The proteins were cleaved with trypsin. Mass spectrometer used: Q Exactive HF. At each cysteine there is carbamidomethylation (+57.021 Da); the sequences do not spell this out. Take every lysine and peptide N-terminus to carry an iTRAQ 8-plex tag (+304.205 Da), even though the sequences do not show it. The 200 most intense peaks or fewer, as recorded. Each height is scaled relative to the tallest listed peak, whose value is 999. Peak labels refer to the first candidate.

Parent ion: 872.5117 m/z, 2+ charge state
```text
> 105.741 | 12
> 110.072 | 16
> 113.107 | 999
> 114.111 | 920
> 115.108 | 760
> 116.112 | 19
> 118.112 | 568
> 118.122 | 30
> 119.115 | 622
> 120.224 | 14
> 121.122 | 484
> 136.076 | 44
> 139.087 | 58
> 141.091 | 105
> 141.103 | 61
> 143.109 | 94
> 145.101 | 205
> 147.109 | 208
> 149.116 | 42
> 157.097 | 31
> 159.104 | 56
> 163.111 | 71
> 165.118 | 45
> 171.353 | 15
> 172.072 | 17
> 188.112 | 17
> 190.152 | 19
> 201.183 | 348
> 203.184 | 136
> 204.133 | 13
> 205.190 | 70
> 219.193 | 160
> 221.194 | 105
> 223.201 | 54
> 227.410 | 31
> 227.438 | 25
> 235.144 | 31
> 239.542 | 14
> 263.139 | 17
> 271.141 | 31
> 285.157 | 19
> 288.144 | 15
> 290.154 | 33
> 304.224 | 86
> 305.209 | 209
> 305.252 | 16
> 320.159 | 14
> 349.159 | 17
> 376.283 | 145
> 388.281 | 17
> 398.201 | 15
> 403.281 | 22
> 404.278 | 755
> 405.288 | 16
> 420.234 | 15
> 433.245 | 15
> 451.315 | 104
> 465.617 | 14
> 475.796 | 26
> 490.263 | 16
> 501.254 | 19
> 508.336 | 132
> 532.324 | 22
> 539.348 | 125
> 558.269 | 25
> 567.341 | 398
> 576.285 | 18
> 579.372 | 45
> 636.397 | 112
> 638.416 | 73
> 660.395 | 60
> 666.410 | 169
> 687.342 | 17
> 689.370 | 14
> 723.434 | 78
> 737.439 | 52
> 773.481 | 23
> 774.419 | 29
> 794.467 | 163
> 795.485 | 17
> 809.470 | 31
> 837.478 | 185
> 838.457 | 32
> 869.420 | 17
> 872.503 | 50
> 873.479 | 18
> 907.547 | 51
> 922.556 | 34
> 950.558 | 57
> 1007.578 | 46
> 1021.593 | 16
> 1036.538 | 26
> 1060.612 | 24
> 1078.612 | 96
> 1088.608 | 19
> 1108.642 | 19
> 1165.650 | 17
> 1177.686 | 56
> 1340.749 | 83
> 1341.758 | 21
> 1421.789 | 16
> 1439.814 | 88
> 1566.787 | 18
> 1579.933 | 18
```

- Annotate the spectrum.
  451.315 is y1, 508.336 is y2, 579.372 is y3, 636.397 is y4, 737.439 is y5, 794.467 is y6, 907.547 is y7, 1021.593 is y8, 1078.612 is y9, 1177.686 is y10, 1340.749 is y11, 404.278 is b1, 567.341 is b2, 666.410 is b3, 723.434 is b4, 837.478 is b5, 950.558 is b6, 1007.578 is b7, 1108.642 is b8, 1165.650 is b9, 1060.612 is y9-H2O, 376.283 is a1, 539.348 is a2, 638.416 is a3, 922.556 is a6, 157.097 is int VG, 172.072 is int GN, 235.144 is int YV-CO, 263.139 is int YV, 271.141 is int VGN, 285.157 is int GNL, 320.159 is int YVG, 136.076 is immonium Y, 305.209 is cleaved tag, 113.107 is reporter ion, 114.111 is reporter ion, 115.108 is reporter ion, 116.112 is reporter ion, 118.112 is reporter ion, 118.122 is reporter ion, 119.115 is reporter ion, 121.122 is reporter ion, 1341.758 is y11+i

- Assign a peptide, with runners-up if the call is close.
  1) VYVGNLGTGAGK (0.99)

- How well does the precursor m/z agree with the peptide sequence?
  That is an error of -3.0 ppm, since the calculated m/z is 872.5143.